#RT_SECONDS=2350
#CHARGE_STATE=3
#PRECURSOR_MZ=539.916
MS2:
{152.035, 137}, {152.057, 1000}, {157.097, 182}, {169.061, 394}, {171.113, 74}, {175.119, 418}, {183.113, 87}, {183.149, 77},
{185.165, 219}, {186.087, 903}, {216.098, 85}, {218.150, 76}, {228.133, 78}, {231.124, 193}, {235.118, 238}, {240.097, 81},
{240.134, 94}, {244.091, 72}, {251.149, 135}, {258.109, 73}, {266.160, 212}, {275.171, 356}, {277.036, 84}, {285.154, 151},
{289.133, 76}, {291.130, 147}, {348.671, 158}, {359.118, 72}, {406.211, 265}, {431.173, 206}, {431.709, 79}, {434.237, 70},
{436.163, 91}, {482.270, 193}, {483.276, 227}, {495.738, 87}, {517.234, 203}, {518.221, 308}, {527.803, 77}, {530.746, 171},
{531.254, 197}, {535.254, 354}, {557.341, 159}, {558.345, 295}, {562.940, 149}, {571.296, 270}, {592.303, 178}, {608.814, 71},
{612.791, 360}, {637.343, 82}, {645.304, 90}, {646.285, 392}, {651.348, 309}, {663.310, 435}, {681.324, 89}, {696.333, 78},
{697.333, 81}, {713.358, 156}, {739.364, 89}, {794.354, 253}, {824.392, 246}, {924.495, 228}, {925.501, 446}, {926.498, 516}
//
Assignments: 218.150: y2 +AK, 275.171: y3 +G, 406.211: y4 +M, 535.254: y5 +E, 663.310: y6 +Q, 794.354: y7 +M, 266.160: b2 +KH, 696.333: b6, 348.671: b6^2, 824.392: b7 +Q, 518.221: y5-NH3, 645.304: y6-H2O, 646.285: y6-NH3, 359.118: int. DDQ
Possible identities:
- KHISDDQMQEMGAK (very strong)
Calculated mass: 1616.7287 Da
Share of listed intensity explained: 25%
Bond coverage: 8 of 13
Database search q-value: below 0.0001
Protein match: Spermidine/putrescine ABC transporter, periplasmic substrate-binding protein (SPO2007, Q5LRW4)
Location: 175-188
Precursor neutral mass: 1616.726 Da
Residues the ladder does not order: K1-H2, I3-D6, A13-K14

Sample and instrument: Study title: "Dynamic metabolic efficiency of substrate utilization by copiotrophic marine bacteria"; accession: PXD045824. The study's record names Alteromonas macleodii and Ruegeria pomeroyi DSS-3. Sample details: strain: DSS-3; material: cells; medium: glucose + acetate. Proteins were subjected to digestion with trypsin. Source instrument: Orbitrap Fusion.